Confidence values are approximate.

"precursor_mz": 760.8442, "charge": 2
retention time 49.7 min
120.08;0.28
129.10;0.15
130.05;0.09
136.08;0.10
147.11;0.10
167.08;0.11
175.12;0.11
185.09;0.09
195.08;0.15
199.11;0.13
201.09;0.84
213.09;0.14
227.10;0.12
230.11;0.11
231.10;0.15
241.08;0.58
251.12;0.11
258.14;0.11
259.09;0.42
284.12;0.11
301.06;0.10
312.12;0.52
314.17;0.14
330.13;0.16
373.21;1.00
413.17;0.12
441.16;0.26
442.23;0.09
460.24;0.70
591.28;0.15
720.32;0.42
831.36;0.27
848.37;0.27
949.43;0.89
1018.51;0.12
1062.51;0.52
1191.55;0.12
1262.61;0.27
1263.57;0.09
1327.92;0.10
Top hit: EEAELTQEMSPEK
Confidence: 99%
Chemical formula: C62H101N15O27S
Precursor mass error: +1.7 ppm
Explained intensity: 82%
Backbone bonds with an ion: 10 of 12
Protein: Nucleotide exchange factor SIL1 (SIL1, Q9H173)
Residues: 348-360
Protein's organism: Homo sapiens
Measured neutral mass: 1519.674 Da
Stretches of unproven order: P11-E12
Identified fragments:
  129.10 y1-H2O
  147.11 y1
  167.08 internal SP-H2O
  185.09 internal SP
  199.11 internal PE-CO
  201.09 internal EA
  227.10 internal PE
  230.11 internal TQ
  231.10 a2
  241.08 b2-H2O
  258.14 y2-H2O
  259.09 b2
  312.12 b3-H2O
  314.17 internal AEL
  330.13 b3
  373.21 y3
  441.16 b4-H2O
  442.23 y4-H2O
  460.24 y4
  591.28 y5
  720.32 y6
  831.36 y7-NH3
  848.37 y7
  949.43 y8
  1062.51 y9
  1191.55 y10

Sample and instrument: The origin of the sample is Homo sapiens. Fragmentation = HCD.